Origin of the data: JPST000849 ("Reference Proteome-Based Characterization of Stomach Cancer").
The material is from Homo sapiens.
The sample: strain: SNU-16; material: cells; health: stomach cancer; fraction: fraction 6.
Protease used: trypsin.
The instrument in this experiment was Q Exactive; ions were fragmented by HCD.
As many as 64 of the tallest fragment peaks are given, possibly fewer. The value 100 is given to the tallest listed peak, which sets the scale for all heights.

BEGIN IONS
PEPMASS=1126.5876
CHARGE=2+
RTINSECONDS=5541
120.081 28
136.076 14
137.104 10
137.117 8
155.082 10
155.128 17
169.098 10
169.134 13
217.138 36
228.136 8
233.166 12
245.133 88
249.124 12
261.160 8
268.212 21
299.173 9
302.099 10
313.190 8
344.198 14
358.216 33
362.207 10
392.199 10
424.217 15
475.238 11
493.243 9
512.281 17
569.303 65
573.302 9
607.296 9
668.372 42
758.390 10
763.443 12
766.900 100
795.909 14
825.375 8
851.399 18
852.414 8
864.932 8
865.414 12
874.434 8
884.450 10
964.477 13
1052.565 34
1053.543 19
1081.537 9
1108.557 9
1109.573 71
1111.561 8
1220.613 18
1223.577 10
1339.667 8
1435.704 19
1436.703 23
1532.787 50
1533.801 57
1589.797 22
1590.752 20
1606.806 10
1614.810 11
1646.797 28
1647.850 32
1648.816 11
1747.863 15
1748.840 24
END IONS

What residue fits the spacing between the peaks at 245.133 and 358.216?
Spacing 113.083 -> leucine or isoleucine (L/I), residue mass 113.084.

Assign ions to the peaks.
155.13 y1
268.21 y2
512.28 y4
569.30 y5
668.37 y6
1052.57 y10
1109.57 y11
1532.79 y15
766.90 y15++
1589.80 y16
1747.86 y18
874.43 y18++
245.13 b2
358.22 b3
137.12 y1-H2O
1220.61 y12-NH3
758.39 y15-NH3++
217.14 a2
155.08 int(GP)
233.17 int(LF-CO)
249.12 int(FT)
261.16 int(LF)
302.10 int(GDE)
344.20 int(LFT-H2O)
362.21 int(LFT)
392.20 int(MLF)
424.22 int(PPTQ)
120.08 immonium F
1533.80 y15 iso1

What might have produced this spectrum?
IMLFTGGPPTQGPGMVVGDELK[Label:13C(6)15N(2)]
Conf.: 0.99

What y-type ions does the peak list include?
y1, y2, y4, y5, y6, y10, y11, y15, y16 and y18.

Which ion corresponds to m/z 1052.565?
It is y10 at m/z 1052.565: the last 10 residues (PGMVVGDELK), charge 1+.